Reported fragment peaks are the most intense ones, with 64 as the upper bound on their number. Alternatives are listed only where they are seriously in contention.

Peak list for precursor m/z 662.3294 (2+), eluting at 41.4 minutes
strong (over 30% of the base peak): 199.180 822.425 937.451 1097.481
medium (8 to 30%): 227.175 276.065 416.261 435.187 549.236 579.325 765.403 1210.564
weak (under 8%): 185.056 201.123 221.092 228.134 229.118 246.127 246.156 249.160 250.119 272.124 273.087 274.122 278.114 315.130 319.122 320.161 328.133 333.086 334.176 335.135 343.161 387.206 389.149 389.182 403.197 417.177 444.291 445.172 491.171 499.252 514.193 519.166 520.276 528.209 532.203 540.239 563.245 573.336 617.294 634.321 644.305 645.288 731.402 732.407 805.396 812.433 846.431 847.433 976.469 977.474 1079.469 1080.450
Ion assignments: 199.180 -> a2; 221.092 -> internal YG; 227.175 -> b2; 246.127 -> internal LC[+57.0215]-CO; 246.156 -> y2; 274.122 -> internal LC[+57.0215]; 276.065 -> internal C[+57.0215]D; 333.086 -> internal C[+57.0215]DG; 334.176 -> internal YGL; 387.206 -> b3; 389.149 -> internal LC[+57.0215]D; 416.261 -> y4; 519.166 -> internal C[+57.0215]DGW; 540.239 -> y9-H2O^2+; 579.325 -> y5; 765.403 -> y6; 805.396 -> y7-NH3; 822.425 -> y7; 937.451 -> y8; 1079.469 -> y9-H2O; 1080.450 -> y9-NH3; 1097.481 -> y9; 1210.564 -> y10
Candidate sequences:
#1 ILC[+57.0215]DGWYGLAR, firm, 99%
PTMs: carbamidomethylation on C3; Calculated mass: 1322.6441 Da; Explained intensity: 69%; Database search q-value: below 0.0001; Protein match: Delta(24(24(1)))-sterol reductase (CTHT_0066940, G0SGN2); Position in protein: 484-494; Protein's organism: Chaetomium thermophilum; Stretches of unproven order: G8-L9, A10-R11

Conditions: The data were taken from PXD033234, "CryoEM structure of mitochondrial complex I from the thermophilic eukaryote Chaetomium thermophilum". The sample derives from Thermochaetoides thermophila. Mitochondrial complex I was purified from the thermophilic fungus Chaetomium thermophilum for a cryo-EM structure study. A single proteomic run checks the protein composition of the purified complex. Sample details: material: purified mitochondrial complex I. Digestion of the proteins employed trypsin. MS2 spectra: HCD, acquired on Orbitrap Fusion Lumos.